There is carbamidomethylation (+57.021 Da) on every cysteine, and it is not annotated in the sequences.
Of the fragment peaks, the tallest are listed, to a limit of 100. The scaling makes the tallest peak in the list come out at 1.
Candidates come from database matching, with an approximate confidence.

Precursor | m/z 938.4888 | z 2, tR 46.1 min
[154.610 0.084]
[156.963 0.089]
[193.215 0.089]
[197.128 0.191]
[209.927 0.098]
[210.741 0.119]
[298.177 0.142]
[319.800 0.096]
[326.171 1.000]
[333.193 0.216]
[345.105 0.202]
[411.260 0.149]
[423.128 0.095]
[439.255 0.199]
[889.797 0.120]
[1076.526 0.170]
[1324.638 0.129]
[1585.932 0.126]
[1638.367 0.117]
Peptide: [Delta:H(2)C(2)]-IGEILTFNDGDGTLSVAK
Estimated probability: 40%
Neutral mass: 1874.963 Da
Peaks accounted for:
b2: 197.128
a3: 298.177
b3: 326.171
int(DGDG): 345.105
a4: 411.260
b4: 439.255
y11: 1076.526
y13: 1324.638

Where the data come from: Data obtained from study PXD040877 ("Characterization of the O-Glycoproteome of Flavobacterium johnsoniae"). Sample from Flavobacterium johnsoniae UW101. Sample conditions: strain: UW101; extract: SDS-PAGE gel bands, trypsin digest. The protease used was trypsin. Which instrument? Orbitrap Fusion Lumos.